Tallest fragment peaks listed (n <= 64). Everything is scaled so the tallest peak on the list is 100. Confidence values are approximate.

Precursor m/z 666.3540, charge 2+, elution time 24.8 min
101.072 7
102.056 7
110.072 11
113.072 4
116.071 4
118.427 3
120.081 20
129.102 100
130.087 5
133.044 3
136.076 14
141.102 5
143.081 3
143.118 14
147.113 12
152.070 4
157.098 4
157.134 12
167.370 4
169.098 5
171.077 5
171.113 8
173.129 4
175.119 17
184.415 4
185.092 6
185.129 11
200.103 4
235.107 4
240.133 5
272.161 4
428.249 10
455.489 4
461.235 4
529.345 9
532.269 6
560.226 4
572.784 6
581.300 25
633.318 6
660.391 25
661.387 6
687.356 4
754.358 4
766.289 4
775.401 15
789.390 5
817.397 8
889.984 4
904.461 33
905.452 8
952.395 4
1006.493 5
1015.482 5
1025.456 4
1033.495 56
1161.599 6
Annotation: 175.119 [y1], 529.345 [y5], 660.391 [y6], 904.461 [y8], 1033.495 [y9], 1161.599 [y10], 581.300 [y10++], 171.113 [b2], 428.249 [b4], 1015.482 [y9-H2O], 572.784 [y10-NH3++], 143.118 [a2], 102.056 [immonium E]
Ranked matches:
  GLKEEDMAVIAR (prob. 99%)
Mass error: +1.5 ppm
Share of listed intensity explained: 38%
Bond coverage: 6 of 11
Protein match: Serine hydroxymethyltransferase (glyA, B0MCR5)
Species: Anaerostipes caccae
Stretches of unproven order: G1-L2, E5-D6, A8-A11

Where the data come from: Organisms in this study: Anaerostipes caccae and Pseudoramibacter alactolyticus. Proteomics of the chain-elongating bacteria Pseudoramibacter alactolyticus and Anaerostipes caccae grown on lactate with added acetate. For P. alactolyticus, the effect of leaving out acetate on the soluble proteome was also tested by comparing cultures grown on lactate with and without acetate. Protein digestion was performed with trypsin. Fragmentation: HCD; instrument: Q Exactive.